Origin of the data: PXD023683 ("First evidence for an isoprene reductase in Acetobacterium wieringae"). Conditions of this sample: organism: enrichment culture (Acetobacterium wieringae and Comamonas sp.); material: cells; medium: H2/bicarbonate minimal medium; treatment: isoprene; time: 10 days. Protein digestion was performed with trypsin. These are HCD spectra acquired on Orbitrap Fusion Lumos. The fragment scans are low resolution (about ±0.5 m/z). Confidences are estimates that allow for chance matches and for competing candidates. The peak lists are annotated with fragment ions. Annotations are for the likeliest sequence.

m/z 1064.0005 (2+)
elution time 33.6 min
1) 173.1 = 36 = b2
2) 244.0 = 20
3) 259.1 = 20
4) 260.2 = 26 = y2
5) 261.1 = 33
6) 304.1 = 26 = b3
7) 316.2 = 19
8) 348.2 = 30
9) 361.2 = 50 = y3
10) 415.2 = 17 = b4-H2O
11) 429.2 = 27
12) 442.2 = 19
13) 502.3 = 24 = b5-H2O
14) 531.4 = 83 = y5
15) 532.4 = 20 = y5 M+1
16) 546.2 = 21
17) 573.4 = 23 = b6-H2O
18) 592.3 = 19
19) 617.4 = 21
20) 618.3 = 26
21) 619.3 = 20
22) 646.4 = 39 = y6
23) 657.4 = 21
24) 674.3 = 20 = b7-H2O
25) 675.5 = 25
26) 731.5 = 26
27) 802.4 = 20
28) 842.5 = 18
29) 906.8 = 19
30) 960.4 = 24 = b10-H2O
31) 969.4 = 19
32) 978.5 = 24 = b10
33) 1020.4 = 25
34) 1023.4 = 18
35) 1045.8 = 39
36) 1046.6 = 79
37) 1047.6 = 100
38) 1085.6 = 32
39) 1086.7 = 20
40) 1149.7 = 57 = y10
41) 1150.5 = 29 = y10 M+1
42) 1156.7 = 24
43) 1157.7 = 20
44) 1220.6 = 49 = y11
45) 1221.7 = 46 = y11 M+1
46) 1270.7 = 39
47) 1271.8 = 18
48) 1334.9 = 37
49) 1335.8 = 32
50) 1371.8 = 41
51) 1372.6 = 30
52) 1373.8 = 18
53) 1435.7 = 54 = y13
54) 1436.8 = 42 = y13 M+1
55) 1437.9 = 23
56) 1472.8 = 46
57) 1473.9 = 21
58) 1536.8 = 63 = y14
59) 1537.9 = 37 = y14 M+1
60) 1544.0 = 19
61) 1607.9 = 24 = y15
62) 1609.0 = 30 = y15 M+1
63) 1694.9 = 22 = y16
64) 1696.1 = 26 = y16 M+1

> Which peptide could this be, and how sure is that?
TAMESATTNANEM(ox)IDGLTLK
Confidence in the match: 0.99

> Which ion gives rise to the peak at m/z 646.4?
m/z: 646.4 | Ion: y6 | Description: the last 6 residues (DGLTLK), charge 1+

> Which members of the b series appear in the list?
b2, b3 and b10.

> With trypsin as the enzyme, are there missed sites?
None present.

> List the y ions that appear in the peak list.
y2, y3, y5, y6, y10, y11, y13, y14, y15 and y16.